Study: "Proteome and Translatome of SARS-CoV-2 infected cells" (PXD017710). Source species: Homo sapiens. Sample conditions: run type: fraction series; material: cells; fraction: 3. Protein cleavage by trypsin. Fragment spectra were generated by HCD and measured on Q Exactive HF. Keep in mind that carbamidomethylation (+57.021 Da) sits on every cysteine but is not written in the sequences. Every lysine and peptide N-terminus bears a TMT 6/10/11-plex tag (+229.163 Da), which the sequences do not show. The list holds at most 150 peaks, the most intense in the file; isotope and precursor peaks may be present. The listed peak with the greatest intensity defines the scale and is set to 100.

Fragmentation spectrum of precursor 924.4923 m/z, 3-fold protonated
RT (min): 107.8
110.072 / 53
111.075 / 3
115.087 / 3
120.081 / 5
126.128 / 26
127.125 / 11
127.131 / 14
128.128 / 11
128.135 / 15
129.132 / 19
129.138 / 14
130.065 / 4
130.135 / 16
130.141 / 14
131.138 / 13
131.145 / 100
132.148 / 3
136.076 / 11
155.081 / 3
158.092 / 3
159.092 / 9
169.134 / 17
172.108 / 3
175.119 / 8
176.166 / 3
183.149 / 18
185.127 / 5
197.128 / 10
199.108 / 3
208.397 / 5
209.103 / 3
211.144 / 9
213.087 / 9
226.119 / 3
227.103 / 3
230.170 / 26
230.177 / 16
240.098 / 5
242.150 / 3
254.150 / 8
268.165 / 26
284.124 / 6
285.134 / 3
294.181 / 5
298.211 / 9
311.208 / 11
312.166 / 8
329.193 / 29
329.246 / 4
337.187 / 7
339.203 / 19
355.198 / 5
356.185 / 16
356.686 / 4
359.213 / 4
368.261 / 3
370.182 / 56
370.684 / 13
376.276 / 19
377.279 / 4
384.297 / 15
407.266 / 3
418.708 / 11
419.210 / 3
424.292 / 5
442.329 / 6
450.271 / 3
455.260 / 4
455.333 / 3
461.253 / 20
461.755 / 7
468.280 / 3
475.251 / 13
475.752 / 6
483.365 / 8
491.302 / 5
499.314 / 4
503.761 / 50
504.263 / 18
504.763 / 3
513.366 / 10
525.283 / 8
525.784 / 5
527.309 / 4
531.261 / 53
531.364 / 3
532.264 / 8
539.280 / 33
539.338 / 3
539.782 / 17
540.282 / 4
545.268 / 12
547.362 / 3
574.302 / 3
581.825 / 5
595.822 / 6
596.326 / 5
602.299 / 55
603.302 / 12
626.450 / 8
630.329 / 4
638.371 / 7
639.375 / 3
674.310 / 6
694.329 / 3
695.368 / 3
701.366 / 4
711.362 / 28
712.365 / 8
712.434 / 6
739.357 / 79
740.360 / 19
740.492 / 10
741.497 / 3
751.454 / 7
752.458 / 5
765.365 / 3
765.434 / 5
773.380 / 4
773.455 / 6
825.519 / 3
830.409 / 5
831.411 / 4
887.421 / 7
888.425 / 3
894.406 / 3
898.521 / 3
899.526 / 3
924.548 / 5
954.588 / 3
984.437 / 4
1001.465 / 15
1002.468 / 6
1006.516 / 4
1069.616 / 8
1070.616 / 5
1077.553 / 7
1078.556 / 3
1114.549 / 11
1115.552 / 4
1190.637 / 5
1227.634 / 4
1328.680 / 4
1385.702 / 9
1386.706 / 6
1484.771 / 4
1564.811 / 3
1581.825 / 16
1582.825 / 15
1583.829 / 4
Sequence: EGDAHPLGALPVGTLINNVESEPGR
ID confidence: 99%
Next best: none found
Modifications: only the fixed ones; Elemental formula: C117[13C]4H196N33[15N]O40; Calculated monoisotopic mass: 2770.4453 Da; Intensity explained: 75%; Protein match: Large ribosomal subunit protein uL2m (MRPL2, Q5T653)
Matched peaks:
175.119 → y1 +R
329.193 → y3 +PG
545.268 → y5 +SE
674.310 → y6 +E
773.380 → y7 +V
887.421 → y8 +N
1001.465 → y9 +N
1114.549 → y10 +I
1227.634 → y11 +L
1328.680 → y12 +T
1385.702 → y13 +G
1484.771 → y14 +V
1581.825 → y15 +P
359.213 → b1 +E
531.261 → b3 +GD
602.299 → b4 +A
739.357 → b5 +H
370.182 → b5^2
418.708 → b6^2 +P
475.251 → b7^2 +L
1006.516 → b8 +G
503.761 → b8^2
1077.553 → b9 +A
539.280 → b9^2
1190.637 → b10 +L
595.822 → b10^2
158.092 → y1-NH3
312.166 → y3-NH3
984.437 → y9-NH3
574.302 → a4
711.362 → a5
155.081 → internal-PG
169.134 → internal-PV-CO
183.149 → internal-PL-CO
185.127 → internal-AL
197.128 → internal-PV
199.108 → internal-EP-CO
209.103 → internal-AH
211.144 → internal-PL
227.103 → internal-EP
242.150 → internal-LGA
254.150 → internal-PVG
268.165 → internal-PLG
284.124 → internal-EPG
339.203 → internal-PLGA
355.198 → internal-PVGT
455.260 → internal-LINN
468.280 → internal-PVGTL
110.072 → immonium H
230.170 → cleaved tag
126.128 → reporter
127.125 → reporter
127.131 → reporter
128.128 → reporter
128.135 → reporter
129.132 → reporter
129.138 → reporter
130.135 → reporter
130.141 → reporter
131.138 → reporter
131.145 → reporter
111.075 → immonium H isotope
132.148 → reporter isotope
370.684 → b5^2 isotope
419.210 → b6^2 isotope
475.752 → b7^2 isotope
504.263 → b8^2 isotope
504.763 → b8^2 2nd isotope
532.264 → b3 isotope
539.782 → b9^2 isotope
540.282 → b9^2 2nd isotope
596.326 → b10^2 isotope
603.302 → b4 isotope
712.365 → a5 isotope
740.360 → b5 isotope
888.425 → y8 isotope
1002.468 → y9 isotope
1078.556 → b9 isotope
1115.552 → y10 isotope
1386.706 → y13 isotope
1582.825 → y15 isotope
1583.829 → y15 2nd isotope